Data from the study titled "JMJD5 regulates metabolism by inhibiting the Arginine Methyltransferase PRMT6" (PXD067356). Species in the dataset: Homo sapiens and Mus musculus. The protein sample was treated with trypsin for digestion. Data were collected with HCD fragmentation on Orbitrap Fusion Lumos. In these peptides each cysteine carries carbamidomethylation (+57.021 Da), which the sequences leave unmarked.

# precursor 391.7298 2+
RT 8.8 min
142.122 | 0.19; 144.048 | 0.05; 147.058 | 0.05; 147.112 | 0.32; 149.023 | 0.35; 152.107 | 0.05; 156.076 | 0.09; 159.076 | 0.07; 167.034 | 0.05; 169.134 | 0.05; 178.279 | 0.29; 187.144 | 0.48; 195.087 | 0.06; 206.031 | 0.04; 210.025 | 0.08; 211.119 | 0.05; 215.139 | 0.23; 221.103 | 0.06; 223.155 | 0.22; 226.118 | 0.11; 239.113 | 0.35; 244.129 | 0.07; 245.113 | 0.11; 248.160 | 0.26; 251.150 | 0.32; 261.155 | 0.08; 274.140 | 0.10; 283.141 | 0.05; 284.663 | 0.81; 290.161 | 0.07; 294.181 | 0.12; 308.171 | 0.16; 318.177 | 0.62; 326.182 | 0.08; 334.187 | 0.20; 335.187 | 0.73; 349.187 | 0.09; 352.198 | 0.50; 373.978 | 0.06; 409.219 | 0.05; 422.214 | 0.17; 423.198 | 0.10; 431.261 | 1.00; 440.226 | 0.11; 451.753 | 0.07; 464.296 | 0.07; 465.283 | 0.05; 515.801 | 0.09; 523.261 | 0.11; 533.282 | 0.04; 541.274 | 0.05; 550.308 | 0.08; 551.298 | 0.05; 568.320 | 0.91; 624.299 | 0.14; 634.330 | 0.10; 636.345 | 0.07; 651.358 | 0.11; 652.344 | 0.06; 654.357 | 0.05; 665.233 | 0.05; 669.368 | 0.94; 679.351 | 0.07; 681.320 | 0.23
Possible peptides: {"ITHLGNK": "99%"}
Formula: C34H59N11O10
Calculated mass: 781.4446 Da
Bond coverage: 6 of 6
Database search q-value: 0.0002
Observed mass: 781.445 Da
Residues the ladder does not order: none
Fragment annotation:
147.11  y1
187.14  a2
211.12  int TH-CO
215.14  b2
221.10  int TH-H2O
223.16  int HL-CO
239.11  int TH
244.13  y2-NH3
251.15  int HL
261.16  y2
284.66  y5^2
308.17  int HLG
318.18  y3
326.18  y6-H2O^2
334.19  b3-H2O
335.19  y6^2
352.20  b3
409.22  int THLG
422.21  int HLGN
431.26  y4
465.28  b4
551.30  y5-NH3
568.32  y5
636.35  b6
651.36  y6-H2O
652.34  y6-NH3
669.37  y6